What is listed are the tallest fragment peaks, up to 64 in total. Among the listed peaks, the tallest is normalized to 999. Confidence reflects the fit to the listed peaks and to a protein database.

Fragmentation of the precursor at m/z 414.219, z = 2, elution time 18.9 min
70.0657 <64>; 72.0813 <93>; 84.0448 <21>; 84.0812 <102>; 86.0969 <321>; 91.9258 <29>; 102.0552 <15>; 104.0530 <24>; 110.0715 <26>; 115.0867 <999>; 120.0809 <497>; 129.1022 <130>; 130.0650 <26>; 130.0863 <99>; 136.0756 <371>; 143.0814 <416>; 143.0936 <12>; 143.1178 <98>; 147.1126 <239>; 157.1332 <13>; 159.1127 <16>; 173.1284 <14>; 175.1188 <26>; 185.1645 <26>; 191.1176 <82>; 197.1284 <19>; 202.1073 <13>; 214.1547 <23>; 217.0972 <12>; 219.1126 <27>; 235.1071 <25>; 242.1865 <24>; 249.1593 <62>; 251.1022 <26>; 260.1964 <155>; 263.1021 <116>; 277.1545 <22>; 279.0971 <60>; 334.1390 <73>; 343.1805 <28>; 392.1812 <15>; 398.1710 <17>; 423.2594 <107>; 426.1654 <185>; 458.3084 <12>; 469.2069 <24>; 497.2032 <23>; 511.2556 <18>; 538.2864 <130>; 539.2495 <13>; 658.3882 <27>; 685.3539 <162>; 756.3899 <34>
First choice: AAFDYIK
Estimated probability: 99%
Elemental formula: C40H58N8O11
Calculated mass: 826.4225 Da
Bonds covered: 6 of 6
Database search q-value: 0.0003
Protein's organism: Acetivibrio thermocellus
Order taken from the database: none
Fragment matches:
147.1126: y_1
260.1964: y_2
423.2594: y_3
538.2864: y_4
685.3539: y_5
343.1805: y_5 2+
756.3899: y_6
143.0814: b_2
129.1022: y_1-H2O
130.0863: y_1-NH3
242.1865: y_2-H2O
115.0867: a_2
191.1176: internal AF-CO
219.1126: internal AF
235.1071: internal FD-CO
249.1593: internal YI-CO
251.1022: internal DY-CO
263.1021: internal FD
277.1545: internal YI
279.0971: internal DY
334.1390: internal AFD
392.1812: internal DYI
426.1654: internal FDY
497.2032: internal AFDY
539.2495: internal FDYI
84.0812: Imm-K-NH3
86.0969: Imm-L/I
120.0809: Imm-F
136.0756: Imm-Y

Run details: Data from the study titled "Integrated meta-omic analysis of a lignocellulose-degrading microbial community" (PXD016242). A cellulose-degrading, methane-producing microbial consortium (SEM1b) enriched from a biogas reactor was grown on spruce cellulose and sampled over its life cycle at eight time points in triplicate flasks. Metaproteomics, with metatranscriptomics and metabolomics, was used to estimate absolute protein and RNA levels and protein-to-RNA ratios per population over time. Sample details: organism: SEM1b microbial consortium (Ruminiclostridium thermocellum, Coprothermobacter proteolyticus, Methanothermobacter thermautotrophicus and others); material: cells from culture; medium: spruce cellulose medium; time: 13 h. The proteins had been digested by trypsin. These are HCD spectra acquired on Q Exactive.